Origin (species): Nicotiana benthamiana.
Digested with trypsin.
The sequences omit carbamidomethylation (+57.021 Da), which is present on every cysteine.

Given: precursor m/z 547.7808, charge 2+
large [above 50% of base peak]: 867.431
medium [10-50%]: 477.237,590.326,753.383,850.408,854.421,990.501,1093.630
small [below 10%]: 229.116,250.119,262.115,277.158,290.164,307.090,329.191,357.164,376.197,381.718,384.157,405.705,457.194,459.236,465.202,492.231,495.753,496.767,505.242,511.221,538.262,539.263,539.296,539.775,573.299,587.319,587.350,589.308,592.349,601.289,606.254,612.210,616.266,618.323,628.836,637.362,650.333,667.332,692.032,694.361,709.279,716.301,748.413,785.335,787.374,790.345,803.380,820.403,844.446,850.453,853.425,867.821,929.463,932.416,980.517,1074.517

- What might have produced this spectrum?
  NINYITSNR (very high)

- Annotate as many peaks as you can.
  867.431	y7
753.383	y6
590.326	y5
477.237	y4
850.408	y7-17
980.517	y8
539.263	parent-17(2+)
618.323	b5
505.242	b4
459.236	y4-18
601.289	b5-17
376.197	y3
573.299	y5-17

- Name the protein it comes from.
  Uncharacterized protein LOC104215637 (LOC104215637, A0A1U7VBP6, Nicotiana sylvestris), residues 408 to 416 (other genes whose proteins hold it: 2).

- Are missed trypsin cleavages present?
  No missed cleavages.